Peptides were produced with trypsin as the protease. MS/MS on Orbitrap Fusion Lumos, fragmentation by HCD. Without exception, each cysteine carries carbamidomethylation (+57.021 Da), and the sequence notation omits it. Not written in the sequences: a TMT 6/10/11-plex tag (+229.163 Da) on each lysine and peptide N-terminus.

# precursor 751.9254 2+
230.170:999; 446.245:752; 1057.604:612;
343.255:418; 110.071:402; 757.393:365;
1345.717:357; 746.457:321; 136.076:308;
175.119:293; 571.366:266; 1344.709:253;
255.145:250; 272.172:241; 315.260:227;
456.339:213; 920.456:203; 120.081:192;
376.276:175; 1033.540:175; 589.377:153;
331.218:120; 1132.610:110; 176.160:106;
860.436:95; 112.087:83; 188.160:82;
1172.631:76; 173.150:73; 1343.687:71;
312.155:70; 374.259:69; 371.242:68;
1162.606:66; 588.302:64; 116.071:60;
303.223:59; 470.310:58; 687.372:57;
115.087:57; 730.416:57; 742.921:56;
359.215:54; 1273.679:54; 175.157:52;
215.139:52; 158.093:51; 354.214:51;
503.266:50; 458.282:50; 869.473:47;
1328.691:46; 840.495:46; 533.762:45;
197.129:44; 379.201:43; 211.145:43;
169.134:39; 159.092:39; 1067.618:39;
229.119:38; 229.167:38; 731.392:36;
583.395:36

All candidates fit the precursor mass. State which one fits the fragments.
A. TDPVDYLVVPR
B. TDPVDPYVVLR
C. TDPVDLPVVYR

A - TDPVDYLVVPR. Matched b and y ions by option: 14 for A, 8 for B and 8 for C.

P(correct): 0.99
Peaks accounted for: {"230.17": "intact tag", "446.25": "b2+", "1057.60": "y9+", "757.39": "b5+", "746.46": "y6+", "136.08": "Y immonium", "175.12": "y1+", "255.15": "y2-NH3+", "272.17": "y2+", "920.46": "b6+", "1033.54": "b7+", "331.22": "b1+", "1132.61": "b8+", "112.09": "R-NH3 immonium", "1172.63": "y10+", "312.16": "int DPV", "371.24": "y3+", "588.30": "int PVDYL", "303.22": "a1+", "470.31": "y4+", "687.37": "int PVDYLV", "742.92": "p-H2O++", "158.09": "y1-NH3+", "354.21": "y3-NH3+", "197.13": "int PV", "169.13": "int PV-CO", "583.40": "y5+"}
Probably mixed in: SDWLEHSVQVEVAVPVAR, charge 3, m/z 750.74; its peaks: b4+ 731.39, y8+ 840.50, b5+ 860.44, y10+ 1067.62